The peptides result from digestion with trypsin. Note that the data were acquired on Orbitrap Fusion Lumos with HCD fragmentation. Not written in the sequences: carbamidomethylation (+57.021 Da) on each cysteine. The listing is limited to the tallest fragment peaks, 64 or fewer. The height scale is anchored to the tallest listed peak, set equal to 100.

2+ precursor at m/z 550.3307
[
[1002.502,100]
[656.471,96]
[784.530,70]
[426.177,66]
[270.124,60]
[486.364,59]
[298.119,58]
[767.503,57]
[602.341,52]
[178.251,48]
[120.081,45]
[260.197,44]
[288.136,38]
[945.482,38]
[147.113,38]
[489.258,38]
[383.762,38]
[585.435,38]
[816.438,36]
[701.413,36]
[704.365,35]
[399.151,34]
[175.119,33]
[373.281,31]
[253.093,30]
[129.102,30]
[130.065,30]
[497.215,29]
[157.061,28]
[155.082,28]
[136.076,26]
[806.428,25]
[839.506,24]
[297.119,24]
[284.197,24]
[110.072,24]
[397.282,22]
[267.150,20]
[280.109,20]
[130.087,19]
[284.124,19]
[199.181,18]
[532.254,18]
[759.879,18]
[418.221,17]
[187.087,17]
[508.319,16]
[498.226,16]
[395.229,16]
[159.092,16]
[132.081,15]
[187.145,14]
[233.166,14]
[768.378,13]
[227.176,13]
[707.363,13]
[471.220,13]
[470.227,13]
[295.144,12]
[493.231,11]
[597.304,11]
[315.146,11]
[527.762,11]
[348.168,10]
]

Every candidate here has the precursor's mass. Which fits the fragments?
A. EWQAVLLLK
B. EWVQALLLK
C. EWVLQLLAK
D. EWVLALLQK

Choice A, EWQAVLLLK. b and y ions matched: 7 for A, 5 for B, 2 for C and 2 for D.

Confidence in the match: very strong
Assignments: 129.102 y(1)-H2O, 130.087 y(1)-NH3, 147.113 y(1), 159.092 imm W, 260.197 y(2), 284.197 AVL internal, 288.136 a(2), 298.119 b(2)-H2O, 373.281 y(3), 397.282 AVLL internal, 426.177 b(3)-H2O, 486.364 y(4), 497.215 b(4)-H2O, 585.435 y(5), 656.471 y(6), 767.503 y(7)-NH3, 784.530 y(7)